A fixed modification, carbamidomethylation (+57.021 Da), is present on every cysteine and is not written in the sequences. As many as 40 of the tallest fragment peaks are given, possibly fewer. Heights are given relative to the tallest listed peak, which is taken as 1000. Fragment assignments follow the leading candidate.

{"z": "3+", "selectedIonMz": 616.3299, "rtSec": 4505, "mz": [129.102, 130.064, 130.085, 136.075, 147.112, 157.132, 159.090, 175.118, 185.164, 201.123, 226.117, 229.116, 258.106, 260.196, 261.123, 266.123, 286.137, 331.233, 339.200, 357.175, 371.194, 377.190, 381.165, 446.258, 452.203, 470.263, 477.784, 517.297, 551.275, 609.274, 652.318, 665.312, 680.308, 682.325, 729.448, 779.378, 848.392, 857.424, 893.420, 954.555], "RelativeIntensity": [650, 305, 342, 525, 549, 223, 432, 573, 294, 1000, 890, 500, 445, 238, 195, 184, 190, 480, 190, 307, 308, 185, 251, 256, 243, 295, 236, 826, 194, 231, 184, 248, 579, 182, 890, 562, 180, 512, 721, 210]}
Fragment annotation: 147.112 (y1); 260.196 (y2); 331.233 (y3); 446.258 (y4); 517.297 (y5); 729.448 (y7); 954.555 (y9); 477.784 (y9++); 229.116 (b2); 609.274 (b5); 680.308 (b6); 779.378 (b7); 893.420 (b8); 129.102 (y1-H2O); 130.085 (y1-NH3); 201.123 (a2); 652.318 (a6); 226.117 (internal PQ); 258.106 (internal ADA); 266.123 (internal GHA); 286.137 (internal VAD); 339.200 (internal PQL); 357.175 (internal VADA); 371.194 (internal ADAL); 381.165 (internal WGH); 452.203 (internal WGHA); 159.090 (imm. W)
Candidates, best first:
#1 VEWGHAVNPQLVADALK	99%
PTMs: none; Molecular formula: C84H131N23O24; Calculated mass: 1845.9737 Da; Error: -3.2 ppm; Cleavages seen: 11 of 16; Organism: Nitrospira moscoviensis

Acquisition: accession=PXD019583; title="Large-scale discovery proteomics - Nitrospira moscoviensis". Origin (species): Nitrospira moscoviensis. Experimental condition: run type: fraction series; strain: M-1; genome: NZ_CP011801.1; material: cells; medium: NOB mineral salts medium with nitrite; setting: membrane bioreactor, steady state; extract: soluble protein fraction, high pH reversed-phase fractionated; fraction: high pH fraction 6. Digested with trypsin. For these measurements the instrument was Q Exactive.